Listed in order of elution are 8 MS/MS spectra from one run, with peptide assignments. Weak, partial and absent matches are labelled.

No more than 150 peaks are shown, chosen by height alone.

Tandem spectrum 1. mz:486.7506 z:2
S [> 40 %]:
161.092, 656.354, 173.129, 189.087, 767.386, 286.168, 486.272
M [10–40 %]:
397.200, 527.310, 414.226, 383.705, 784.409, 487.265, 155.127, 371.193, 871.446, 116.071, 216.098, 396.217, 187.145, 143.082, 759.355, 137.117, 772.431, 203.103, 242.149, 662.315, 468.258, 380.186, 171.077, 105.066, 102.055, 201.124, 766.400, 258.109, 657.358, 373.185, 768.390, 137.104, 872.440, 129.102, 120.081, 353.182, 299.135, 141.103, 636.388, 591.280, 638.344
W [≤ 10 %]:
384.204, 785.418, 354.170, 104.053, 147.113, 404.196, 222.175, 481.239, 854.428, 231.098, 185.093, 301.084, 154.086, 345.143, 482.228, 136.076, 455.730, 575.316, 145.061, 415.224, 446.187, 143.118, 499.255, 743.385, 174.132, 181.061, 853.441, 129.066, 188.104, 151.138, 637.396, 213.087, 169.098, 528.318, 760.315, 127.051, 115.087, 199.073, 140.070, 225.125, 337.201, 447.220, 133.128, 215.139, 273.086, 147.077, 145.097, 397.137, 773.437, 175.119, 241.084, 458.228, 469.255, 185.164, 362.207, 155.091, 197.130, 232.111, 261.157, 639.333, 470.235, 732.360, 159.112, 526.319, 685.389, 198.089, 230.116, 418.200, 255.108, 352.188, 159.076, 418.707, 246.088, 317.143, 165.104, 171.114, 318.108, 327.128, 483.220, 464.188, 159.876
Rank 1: TSQEIQMK(+8)
Conf.: possible
Could also be: TSQELQMK(+8) [possible]
The I/L forms fit the peaks equally well.
Precursor neutral mass: 971.487 Da
Labelled peaks (best match): [(102.055, "imm. E"), (104.053, "imm. M"), (137.117, "y1-H2O"), (155.127, "y1"), (161.092, "a2"), (171.077, "b2-H2O"), (188.104, "internal SQ-CO"), (189.087, "b2"), (198.089, "internal SQ-H2O"), (216.098, "internal SQ"), (242.149, "internal IQ"), (258.109, "internal QE"), (286.168, "y2"), (299.135, "b3-H2O"), (317.143, "b3"), (327.128, "internal SQE-H2O"), (345.143, "internal SQE"), (353.182, "internal QEI-H2O"), (371.193, "internal QEI"), (383.705, "y6-H2O++"), (384.204, "y6-H2O++ 13C"), (396.217, "y3-H2O"), (397.200, "y3-NH3"), (414.226, "y3"), (446.187, "b4"), (458.228, "internal SQEI"), (527.310, "y4"), (528.318, "y4 13C"), (638.344, "y5-H2O"), (639.333, "y5-NH3"), (656.354, "y5"), (657.358, "y5 13C"), (766.400, "y6-H2O"), (767.386, "y6-NH3"), (768.390, "y6-NH3 13C"), (784.409, "y6"), (785.418, "y6 13C"), (853.441, "y7-H2O"), (854.428, "y7-NH3"), (871.446, "y7")]

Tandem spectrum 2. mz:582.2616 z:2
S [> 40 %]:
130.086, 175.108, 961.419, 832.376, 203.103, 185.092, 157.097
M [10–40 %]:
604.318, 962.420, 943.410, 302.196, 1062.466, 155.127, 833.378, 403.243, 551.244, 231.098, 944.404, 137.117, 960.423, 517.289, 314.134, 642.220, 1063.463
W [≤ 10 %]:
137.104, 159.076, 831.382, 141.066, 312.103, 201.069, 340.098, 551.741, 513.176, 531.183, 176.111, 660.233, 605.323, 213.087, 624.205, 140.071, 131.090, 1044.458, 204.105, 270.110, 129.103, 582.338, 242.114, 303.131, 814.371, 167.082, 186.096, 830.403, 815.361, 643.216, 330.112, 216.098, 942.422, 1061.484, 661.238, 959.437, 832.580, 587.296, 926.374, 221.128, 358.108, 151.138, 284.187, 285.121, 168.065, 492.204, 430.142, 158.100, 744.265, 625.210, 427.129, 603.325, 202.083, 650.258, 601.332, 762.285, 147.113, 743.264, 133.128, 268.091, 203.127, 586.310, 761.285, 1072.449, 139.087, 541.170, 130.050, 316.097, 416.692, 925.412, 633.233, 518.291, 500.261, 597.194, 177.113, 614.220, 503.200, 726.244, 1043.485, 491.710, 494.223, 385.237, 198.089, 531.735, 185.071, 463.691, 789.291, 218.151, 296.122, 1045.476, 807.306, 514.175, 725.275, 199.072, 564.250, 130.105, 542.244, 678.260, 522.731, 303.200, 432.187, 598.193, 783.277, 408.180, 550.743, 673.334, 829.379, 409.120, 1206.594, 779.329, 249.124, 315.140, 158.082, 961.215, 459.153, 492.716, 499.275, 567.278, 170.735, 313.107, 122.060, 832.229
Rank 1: TTEC[+125.0477]SNTFK[+8.0142]
Conf.: probable
Protein match: WD40 repeat-containing protein SMU1 (SMU1, Q2TAY7)
Protein's organism: Homo sapiens
Precursor neutral mass: 1162.509 Da
Labelled peaks: [(137.117, "y1-H2O"), (155.127, "y1"), (175.108, "a2"), (176.111, "a2 13C"), (177.113, "a2 13C2"), (185.092, "b2-H2O"), (186.096, "b2-H2O 13C"), (198.089, "internal NT-H2O"), (202.083, "internal SN"), (203.103, "b2"), (204.105, "b2 13C"), (213.087, "internal TE-H2O"), (216.098, "internal NT"), (221.128, "internal TF-CO"), (231.098, "internal TE"), (249.124, "internal TF"), (284.187, "y2-H2O"), (285.121, "internal SNT-H2O"), (302.196, "y2"), (303.131, "internal SNT"), (303.200, "y2 13C"), (314.134, "b3-H2O"), (315.140, "b3-H2O 13C"), (316.097, "internal C[+125.0477]S"), (330.112, "internal EC[+125.0477]-CO"), (340.098, "internal EC[+125.0477]-H2O"), (358.108, "internal EC[+125.0477]"), (385.237, "y3-H2O"), (403.243, "y3"), (408.180, "y6-NH3++"), (416.692, "y6++"), (430.142, "internal C[+125.0477]SN"), (459.153, "internal TEC[+125.0477]"), (499.275, "y4-H2O"), (500.261, "y4-NH3"), (517.289, "y4"), (518.291, "y4 13C"), (522.731, "y8-H2O++"), (531.735, "y8++"), (586.310, "y5-H2O"), (587.296, "y5-NH3"), (604.318, "y5"), (605.323, "y5 13C"), (743.264, "b6-H2O"), (761.285, "b6"), (814.371, "y6-H2O"), (832.376, "y6"), (833.378, "y6 13C"), (943.410, "y7-H2O"), (961.419, "y7"), (962.420, "y7 13C"), (1044.458, "y8-H2O"), (1062.466, "y8"), (1063.463, "y8 13C")]

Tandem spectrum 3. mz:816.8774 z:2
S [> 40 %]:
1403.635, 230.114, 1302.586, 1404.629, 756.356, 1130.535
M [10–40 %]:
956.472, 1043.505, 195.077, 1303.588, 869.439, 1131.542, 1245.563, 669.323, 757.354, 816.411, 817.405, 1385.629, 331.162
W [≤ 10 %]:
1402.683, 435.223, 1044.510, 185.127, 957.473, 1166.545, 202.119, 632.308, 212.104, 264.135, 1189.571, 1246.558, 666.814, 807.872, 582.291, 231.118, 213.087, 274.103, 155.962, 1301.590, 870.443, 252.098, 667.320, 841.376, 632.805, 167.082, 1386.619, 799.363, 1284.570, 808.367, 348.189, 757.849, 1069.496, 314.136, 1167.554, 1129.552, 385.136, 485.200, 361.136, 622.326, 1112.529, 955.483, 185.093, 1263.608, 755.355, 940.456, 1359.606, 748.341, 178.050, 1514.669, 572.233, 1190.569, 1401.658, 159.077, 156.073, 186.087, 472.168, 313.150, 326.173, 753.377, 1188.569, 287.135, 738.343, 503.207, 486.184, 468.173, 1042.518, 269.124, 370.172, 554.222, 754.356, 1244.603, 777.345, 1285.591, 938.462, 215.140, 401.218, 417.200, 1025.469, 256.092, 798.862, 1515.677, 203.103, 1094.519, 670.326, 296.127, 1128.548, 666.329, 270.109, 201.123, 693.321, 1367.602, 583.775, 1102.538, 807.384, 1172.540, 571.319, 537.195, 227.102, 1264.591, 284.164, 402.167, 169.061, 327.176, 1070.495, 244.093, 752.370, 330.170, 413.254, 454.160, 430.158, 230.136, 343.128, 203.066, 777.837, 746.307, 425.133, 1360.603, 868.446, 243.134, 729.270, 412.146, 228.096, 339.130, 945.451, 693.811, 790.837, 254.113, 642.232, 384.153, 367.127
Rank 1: TQTGDSSSISSFSYR(+10)
Conf.: confident
Calculated monoisotopic mass: 1631.7303 Da
Bonds covered: 13 of 14
Protein match: GRIP1-associated protein 1 (GRIPAP1, Q4V328)
Protein's organism: Homo sapiens
Precursor neutral mass: 1631.740 Da
Labelled peaks: [(159.077, "internal TG"), (185.127, "y1"), (201.123, "internal SI"), (202.119, "a2"), (203.066, "internal DS"), (212.104, "b2-H2O"), (213.087, "b2-NH3"), (230.114, "b2"), (231.118, "b2 13C"), (256.092, "internal TGD-H2O"), (269.124, "internal QTG-H2O"), (274.103, "internal TGD"), (287.135, "internal QTG"), (313.150, "b3-H2O"), (314.136, "b3-NH3"), (331.162, "b3"), (348.189, "y2"), (361.136, "internal TGDS"), (370.172, "b4-H2O"), (435.223, "y3"), (485.200, "b5-H2O"), (486.184, "b5-NH3"), (503.207, "b5"), (572.233, "b6-H2O"), (582.291, "y4"), (669.323, "y5"), (670.326, "y5 13C"), (693.321, "y13-H2O++"), (693.811, "y13-NH3++"), (738.343, "y6-H2O"), (756.356, "y6"), (757.354, "y6 13C"), (807.872, "p-H2O++"), (808.367, "p-H2O++ 13C"), (869.439, "y7"), (870.443, "y7 13C"), (938.462, "y8-H2O"), (956.472, "y8"), (957.473, "y8 13C"), (1043.505, "y9"), (1044.510, "y9 13C"), (1112.529, "y10-H2O"), (1130.535, "y10"), (1131.542, "y10 13C"), (1245.563, "y11"), (1246.558, "y11 13C"), (1284.570, "y12-H2O"), (1302.586, "y12"), (1303.588, "y12 13C"), (1385.629, "y13-H2O"), (1403.635, "y13"), (1404.629, "y13 13C"), (1514.669, "y14-NH3"), (1515.677, "y14-NH3 13C")]

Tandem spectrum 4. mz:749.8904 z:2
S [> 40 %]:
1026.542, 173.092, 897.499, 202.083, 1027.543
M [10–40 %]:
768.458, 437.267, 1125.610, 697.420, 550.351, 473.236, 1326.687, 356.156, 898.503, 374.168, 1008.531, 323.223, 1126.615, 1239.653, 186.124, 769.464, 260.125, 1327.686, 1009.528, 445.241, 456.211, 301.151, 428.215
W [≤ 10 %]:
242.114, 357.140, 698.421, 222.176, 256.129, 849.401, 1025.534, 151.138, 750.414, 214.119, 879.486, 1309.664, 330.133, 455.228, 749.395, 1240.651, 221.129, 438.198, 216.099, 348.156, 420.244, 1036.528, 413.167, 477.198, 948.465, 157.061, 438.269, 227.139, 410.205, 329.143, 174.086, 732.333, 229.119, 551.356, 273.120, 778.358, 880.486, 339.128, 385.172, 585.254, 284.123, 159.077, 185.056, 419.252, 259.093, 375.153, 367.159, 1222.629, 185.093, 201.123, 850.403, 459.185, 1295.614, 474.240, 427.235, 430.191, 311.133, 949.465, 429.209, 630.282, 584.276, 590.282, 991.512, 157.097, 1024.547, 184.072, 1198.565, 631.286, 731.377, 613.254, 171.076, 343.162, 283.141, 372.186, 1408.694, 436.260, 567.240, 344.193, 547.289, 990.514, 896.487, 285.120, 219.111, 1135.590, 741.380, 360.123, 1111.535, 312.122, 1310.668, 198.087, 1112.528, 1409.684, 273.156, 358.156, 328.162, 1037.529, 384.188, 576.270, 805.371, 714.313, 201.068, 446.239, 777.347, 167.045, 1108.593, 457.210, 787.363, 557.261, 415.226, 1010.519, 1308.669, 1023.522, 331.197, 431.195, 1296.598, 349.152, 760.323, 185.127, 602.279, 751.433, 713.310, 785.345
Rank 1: TASNVEEAFINTAK(+4)
Conf.: confident
Calculated monoisotopic mass: 1497.7613 Da
Bonds covered: 12 of 13
Protein match: Ras-related protein Rab-2A (RAB2A, P61019)
Protein's organism: Homo sapiens
Precursor neutral mass: 1497.766 Da
Labelled peaks: [(151.138, "y1"), (159.077, "internal AS"), (173.092, "b2"), (174.086, "internal SN-CO"), (184.072, "internal SN-H2O"), (186.124, "internal NV-CO"), (198.087, "internal NT-H2O"), (201.123, "internal VE-CO"), (202.083, "internal SN"), (214.119, "internal NV"), (216.099, "internal NT"), (222.176, "y2"), (229.119, "internal VE"), (242.114, "b3-H2O"), (259.093, "internal EE"), (260.125, "b3"), (273.120, "internal ASN"), (283.141, "internal SNV-H2O"), (301.151, "internal SNV"), (323.223, "y3"), (343.162, "internal NVE"), (348.156, "internal EAF"), (356.156, "b4-H2O"), (357.140, "b4-NH3"), (372.186, "internal ASNV"), (374.168, "b4"), (419.252, "y4-H2O"), (420.244, "y4-NH3"), (430.191, "internal SNVE"), (437.267, "y4"), (438.269, "y4 13C"), (445.241, "a5"), (446.239, "internal AFIN"), (455.228, "b5-H2O"), (456.211, "b5-NH3"), (457.210, "b5-NH3 13C"), (473.236, "b5"), (474.240, "b5 13C"), (477.198, "internal EEAF"), (550.351, "y5"), (551.356, "y5 13C"), (585.254, "b6-NH3"), (602.279, "b6"), (697.420, "y6"), (698.421, "y6 13C"), (713.310, "b7-H2O"), (741.380, "p-NH3++"), (768.458, "y7"), (769.464, "y7 13C"), (879.486, "y8-H2O"), (880.486, "y8-H2O 13C"), (897.499, "y8"), (898.503, "y8 13C"), (1008.531, "y9-H2O"), (1009.528, "y9-H2O 13C"), (1026.542, "y9"), (1027.543, "y9 13C"), (1108.593, "y10-NH3"), (1125.610, "y10"), (1126.615, "y10 13C"), (1222.629, "y11-NH3"), (1239.653, "y11"), (1240.651, "y11 13C"), (1308.669, "y12-H2O"), (1309.664, "y12-NH3"), (1310.668, "y12-NH3 13C"), (1326.687, "y12"), (1327.686, "y12 13C")]

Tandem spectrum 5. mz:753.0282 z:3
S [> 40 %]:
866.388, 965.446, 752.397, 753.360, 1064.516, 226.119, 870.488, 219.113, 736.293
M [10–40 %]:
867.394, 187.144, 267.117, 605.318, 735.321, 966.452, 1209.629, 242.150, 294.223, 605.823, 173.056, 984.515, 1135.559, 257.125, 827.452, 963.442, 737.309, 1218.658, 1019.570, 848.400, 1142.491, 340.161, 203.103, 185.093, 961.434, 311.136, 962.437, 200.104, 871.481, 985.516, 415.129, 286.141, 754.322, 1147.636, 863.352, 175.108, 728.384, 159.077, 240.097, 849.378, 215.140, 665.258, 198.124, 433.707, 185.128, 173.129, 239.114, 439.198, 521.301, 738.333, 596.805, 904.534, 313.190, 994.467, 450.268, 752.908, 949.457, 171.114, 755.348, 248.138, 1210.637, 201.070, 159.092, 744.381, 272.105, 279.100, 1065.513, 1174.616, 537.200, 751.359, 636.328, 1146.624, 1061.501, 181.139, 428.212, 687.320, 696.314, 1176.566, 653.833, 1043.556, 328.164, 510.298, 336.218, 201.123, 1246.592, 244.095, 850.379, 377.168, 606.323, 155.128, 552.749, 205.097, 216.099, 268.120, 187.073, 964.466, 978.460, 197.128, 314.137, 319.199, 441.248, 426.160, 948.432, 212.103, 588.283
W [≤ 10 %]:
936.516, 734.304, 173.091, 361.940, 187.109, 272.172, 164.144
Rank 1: QFYDQALQQAVVDDDANNAK(+4)
Conf.: confident
Calculated monoisotopic mass: 2256.0597 Da
Bonds covered: 11 of 19
Protein match: CD81 antigen (CD81, P60033)
Protein's organism: Homo sapiens
Precursor neutral mass: 2256.063 Da
Labelled peaks: [(248.138, "a2"), (313.190, "internal QAL"), (328.164, "internal QQA"), (336.218, "y3"), (428.212, "internal DQAL"), (439.198, "b3"), (441.248, "internal QALQ"), (450.268, "y4"), (521.301, "y5"), (537.200, "b4-NH3"), (636.328, "y6"), (665.258, "b5-NH3"), (687.320, "y13-H2O++"), (735.321, "b6-H2O"), (736.293, "b6-NH3"), (744.381, "y14-NH3++"), (751.359, "y7"), (848.400, "b7-H2O"), (849.378, "b7-NH3"), (850.379, "b7-NH3 13C"), (866.388, "b7"), (867.394, "b7 13C"), (948.432, "y9-NH3"), (965.446, "y9"), (966.452, "y9 13C"), (994.467, "b8"), (1064.516, "y10"), (1065.513, "y10 13C"), (1135.559, "y11"), (1246.592, "y12-NH3")]

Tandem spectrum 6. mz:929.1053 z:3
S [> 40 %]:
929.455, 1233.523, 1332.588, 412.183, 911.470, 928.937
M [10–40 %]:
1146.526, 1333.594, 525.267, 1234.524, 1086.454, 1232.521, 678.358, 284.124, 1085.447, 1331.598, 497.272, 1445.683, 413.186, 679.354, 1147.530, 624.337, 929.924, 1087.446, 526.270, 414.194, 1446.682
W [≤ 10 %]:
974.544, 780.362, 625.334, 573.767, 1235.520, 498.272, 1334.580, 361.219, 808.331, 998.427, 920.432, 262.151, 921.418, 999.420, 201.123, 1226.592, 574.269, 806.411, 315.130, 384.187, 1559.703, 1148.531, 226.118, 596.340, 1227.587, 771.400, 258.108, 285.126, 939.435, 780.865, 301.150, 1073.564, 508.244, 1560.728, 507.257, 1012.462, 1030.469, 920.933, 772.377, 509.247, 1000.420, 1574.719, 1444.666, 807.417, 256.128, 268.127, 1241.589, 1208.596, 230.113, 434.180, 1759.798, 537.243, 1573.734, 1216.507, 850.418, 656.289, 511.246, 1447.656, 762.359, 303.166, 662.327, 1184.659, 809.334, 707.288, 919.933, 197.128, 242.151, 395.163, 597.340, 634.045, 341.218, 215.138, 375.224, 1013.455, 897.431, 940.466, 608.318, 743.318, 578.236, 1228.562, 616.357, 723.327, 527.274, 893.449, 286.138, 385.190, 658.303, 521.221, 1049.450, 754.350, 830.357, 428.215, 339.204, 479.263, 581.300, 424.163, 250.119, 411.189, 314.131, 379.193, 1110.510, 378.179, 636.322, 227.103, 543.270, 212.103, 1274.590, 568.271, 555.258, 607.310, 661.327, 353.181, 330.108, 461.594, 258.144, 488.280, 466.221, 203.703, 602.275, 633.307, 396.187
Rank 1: SLSPSPESSASPVPSTQPQLTEGSHFM
Conf.: probable
Calculated monoisotopic mass: 2784.2912 Da
Bonds covered: 11 of 26
Protein match: Pleckstrin homology domain-containing family A member 5 (PLEKHA5, Q9HAU0)
Protein's organism: Homo sapiens
Precursor neutral mass: 2784.294 Da
Cleavage: one end was not made by the enzyme
Labelled peaks: [(201.123, "b2"), (434.180, "y3"), (521.221, "y4"), (573.767, "y10++"), (574.269, "y10++ 13C"), (578.236, "y5"), (707.288, "y6"), (723.327, "y13-NH3++"), (780.362, "y14++"), (780.865, "y14++ 13C"), (808.331, "y7"), (809.334, "y7 13C"), (921.418, "y8"), (1012.462, "b11-H2O"), (1030.469, "b11"), (1146.526, "y10"), (1147.530, "y10 13C"), (1148.531, "y10 13C2"), (1208.596, "b13-H2O"), (1226.592, "b13"), (1227.587, "b13 13C"), (1274.590, "y11"), (1444.666, "y13-H2O"), (1559.703, "y14")]

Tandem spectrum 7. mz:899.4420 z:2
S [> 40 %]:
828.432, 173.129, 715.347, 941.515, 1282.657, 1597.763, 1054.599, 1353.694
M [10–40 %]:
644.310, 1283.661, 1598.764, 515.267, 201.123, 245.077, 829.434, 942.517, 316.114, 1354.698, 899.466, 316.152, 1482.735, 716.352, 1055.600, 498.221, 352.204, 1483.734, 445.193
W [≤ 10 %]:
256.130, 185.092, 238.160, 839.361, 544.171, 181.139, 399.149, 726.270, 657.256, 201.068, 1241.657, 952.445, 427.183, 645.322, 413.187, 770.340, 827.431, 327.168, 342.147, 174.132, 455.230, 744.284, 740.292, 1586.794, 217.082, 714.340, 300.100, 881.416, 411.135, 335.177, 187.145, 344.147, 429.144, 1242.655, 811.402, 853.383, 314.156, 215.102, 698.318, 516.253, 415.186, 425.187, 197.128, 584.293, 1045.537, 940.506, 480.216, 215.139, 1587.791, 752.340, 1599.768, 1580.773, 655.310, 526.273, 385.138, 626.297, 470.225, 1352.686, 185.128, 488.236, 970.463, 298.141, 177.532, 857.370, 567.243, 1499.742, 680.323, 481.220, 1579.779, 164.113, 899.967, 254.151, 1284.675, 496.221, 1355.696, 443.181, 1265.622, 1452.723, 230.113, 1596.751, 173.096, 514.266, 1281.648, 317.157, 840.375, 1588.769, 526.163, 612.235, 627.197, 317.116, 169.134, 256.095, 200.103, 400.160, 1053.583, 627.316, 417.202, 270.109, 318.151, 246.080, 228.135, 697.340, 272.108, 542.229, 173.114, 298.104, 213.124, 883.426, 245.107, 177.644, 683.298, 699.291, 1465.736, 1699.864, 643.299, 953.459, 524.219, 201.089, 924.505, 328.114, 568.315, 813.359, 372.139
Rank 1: TVDEAC[+125.0477]LLLAEYNGR[+6.0201]
Conf.: probable
Protein match: Regulation of nuclear pre-mRNA domain-containing protein 1B (RPRD1B, Q9NQG5)
Protein's organism: Homo sapiens
Precursor neutral mass: 1796.869 Da
Labelled peaks: [(164.113, "y1-NH3"), (173.129, "a2"), (174.132, "a2 13C"), (181.139, "y1"), (185.128, "internal LA"), (201.123, "b2"), (215.102, "internal VD"), (217.082, "internal DE-CO"), (238.160, "y2"), (245.077, "internal DE"), (246.080, "internal DE 13C"), (272.108, "internal AC[+125.0477]-CO"), (298.104, "internal DEA-H2O"), (298.141, "b3-H2O"), (300.100, "internal AC[+125.0477]"), (314.156, "internal C[+125.0477]L-CO"), (316.114, "internal DEA"), (316.152, "b3"), (317.116, "internal DEA 13C"), (317.157, "b3 13C"), (335.177, "y3-NH3"), (342.147, "internal C[+125.0477]L"), (344.147, "internal VDE"), (352.204, "y3"), (411.135, "internal EAC[+125.0477]-H2O"), (413.187, "internal AC[+125.0477]L"), (417.202, "a4"), (427.183, "b4-H2O"), (429.144, "internal EAC[+125.0477]"), (445.193, "b4"), (455.230, "internal C[+125.0477]LL"), (498.221, "b5-H2O"), (515.267, "y4"), (526.273, "internal AC[+125.0477]LL"), (542.229, "internal EAC[+125.0477]L"), (544.171, "internal DEAC[+125.0477]"), (568.315, "internal C[+125.0477]LLL"), (626.297, "y5-H2O"), (644.310, "y5"), (697.340, "y6-H2O"), (698.318, "y6-NH3"), (715.347, "y6"), (716.352, "y6 13C"), (726.270, "b6-H2O"), (744.284, "b6"), (811.402, "y7-NH3"), (828.432, "y7"), (829.434, "y7 13C"), (839.361, "b7-H2O"), (857.370, "b7"), (941.515, "y8"), (942.517, "y8 13C"), (952.445, "b8-H2O"), (970.463, "b8"), (1054.599, "y9"), (1055.600, "y9 13C"), (1282.657, "y10"), (1283.661, "y10 13C"), (1284.675, "y10 13C2"), (1353.694, "y11"), (1354.698, "y11 13C"), (1355.696, "y11 13C2"), (1482.735, "y12"), (1483.734, "y12 13C"), (1597.763, "y13"), (1598.764, "y13 13C"), (1599.768, "y13 13C2")]

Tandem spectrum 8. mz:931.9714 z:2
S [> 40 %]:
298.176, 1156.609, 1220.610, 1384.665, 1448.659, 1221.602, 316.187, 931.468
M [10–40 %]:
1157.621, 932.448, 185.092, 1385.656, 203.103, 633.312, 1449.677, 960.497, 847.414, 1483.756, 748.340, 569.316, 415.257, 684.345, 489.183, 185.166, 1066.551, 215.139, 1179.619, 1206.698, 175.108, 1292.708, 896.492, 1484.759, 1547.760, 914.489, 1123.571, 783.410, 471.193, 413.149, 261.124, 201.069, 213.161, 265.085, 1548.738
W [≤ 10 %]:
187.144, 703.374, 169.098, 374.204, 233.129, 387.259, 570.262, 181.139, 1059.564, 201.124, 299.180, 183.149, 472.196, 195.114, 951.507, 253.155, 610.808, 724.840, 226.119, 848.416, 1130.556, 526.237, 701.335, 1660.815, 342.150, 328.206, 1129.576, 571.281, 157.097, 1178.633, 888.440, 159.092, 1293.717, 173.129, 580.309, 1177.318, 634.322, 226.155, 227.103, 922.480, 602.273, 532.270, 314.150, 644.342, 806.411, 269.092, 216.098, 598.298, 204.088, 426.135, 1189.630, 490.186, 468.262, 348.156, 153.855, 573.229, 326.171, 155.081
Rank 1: TTLVC[+125.0477]PYLVDTGM[+15.9949]FR[+6.0201]
Conf.: probable
Protein match: Retinol dehydrogenase 10 (RDH10, Q8IZV5)
Protein's organism: Homo sapiens
Precursor neutral mass: 1861.928 Da
Labelled peaks: [(175.108, "a2"), (181.139, "y1"), (185.092, "b2-H2O"), (185.166, "internal LV-CO"), (187.144, "internal TL-CO"), (203.103, "b2"), (213.161, "internal LV"), (215.139, "internal TL"), (233.129, "internal PY-CO"), (261.124, "internal PY"), (298.176, "b3-H2O"), (299.180, "b3-H2O 13C"), (316.187, "b3"), (328.206, "y2"), (387.259, "a4"), (415.257, "b4"), (489.183, "internal C[+125.0477]PY"), (490.186, "internal C[+125.0477]PY 13C"), (532.270, "y4"), (569.316, "y5-CH4SO"), (610.808, "y10++"), (633.312, "y5"), (684.345, "y6-CH4SO"), (724.840, "y11++"), (748.340, "y6"), (783.410, "y7-CH4SO"), (847.414, "y7"), (848.416, "y7 13C"), (896.492, "y8-CH4SO"), (960.497, "y8"), (1059.564, "y9-CH4SO"), (1123.571, "y9"), (1156.609, "y10-CH4SO"), (1157.621, "y10-CH4SO 13C"), (1220.610, "y10"), (1384.665, "y11-CH4SO"), (1448.659, "y11"), (1547.760, "y12"), (1660.815, "y13")]

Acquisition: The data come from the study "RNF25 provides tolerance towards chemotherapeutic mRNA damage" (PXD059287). Sample: Homo sapiens. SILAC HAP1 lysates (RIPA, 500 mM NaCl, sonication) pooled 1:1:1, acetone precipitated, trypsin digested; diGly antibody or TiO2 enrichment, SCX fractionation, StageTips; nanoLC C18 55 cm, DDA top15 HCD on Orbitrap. Experimental condition: strain: HAP1; material: cells; dose: 5 µM; time: 4 hours; extract: diGly (ubiquitin remnant) peptide enrichment. Cleavage enzyme: trypsin. Instrument used: Q Exactive Plus. Fragmentation used: HCD.